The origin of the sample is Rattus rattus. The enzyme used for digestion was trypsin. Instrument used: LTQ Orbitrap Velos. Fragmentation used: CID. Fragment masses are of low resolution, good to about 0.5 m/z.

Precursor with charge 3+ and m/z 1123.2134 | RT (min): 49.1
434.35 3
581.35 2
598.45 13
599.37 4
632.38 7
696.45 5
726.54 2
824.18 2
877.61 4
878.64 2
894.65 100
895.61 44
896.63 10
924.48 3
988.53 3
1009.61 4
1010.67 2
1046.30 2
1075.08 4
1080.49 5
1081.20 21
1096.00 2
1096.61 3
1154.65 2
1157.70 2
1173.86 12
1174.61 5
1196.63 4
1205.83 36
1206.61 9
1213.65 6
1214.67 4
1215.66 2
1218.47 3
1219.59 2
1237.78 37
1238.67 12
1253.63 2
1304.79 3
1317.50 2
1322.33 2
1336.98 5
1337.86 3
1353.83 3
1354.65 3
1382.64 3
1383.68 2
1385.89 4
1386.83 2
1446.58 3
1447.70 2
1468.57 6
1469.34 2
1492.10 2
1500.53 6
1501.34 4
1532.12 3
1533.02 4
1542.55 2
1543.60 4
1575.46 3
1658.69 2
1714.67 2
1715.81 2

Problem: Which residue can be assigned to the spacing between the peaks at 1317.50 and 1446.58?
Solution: The match is glutamate (E): gap 129.08, residue mass 129.04.

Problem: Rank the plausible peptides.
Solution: (itraq8)-EM(ox)DYETEVEM(ox)EK(itraq8)GFDPAQPLNVR
Probability correct: 0.99
Not ruled out: none

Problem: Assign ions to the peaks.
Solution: 434.35 b1, 581.35 b2, 598.45 y5, 599.37 y5 13C, 696.45 b3, 726.54 y6, 877.61 y8-NH3, 878.64 y8-NH3 13C, 894.65 y8, 895.61 y8 13C, 988.53 b5, 1009.61 y9, 1010.67 y9 13C, 1196.63 y11-NH3, 1213.65 y11, 1214.67 y11 13C, 1218.47 b7, 1219.59 b7 13C, 1237.78 b15++, 1317.50 b8, 1336.98 y20++, 1446.58 b9, 1447.70 b9 13C

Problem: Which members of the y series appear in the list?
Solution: y5, y6, y8, y9, y11 and y20.

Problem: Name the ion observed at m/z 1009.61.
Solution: It is y9 at m/z 1009.61: the last 9 residues (DPAQPLNVR), charge 1+.

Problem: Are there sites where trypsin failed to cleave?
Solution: 1 missed: after K12.

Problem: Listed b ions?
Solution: b1, b2, b3, b5, b7, b8, b9 and b15.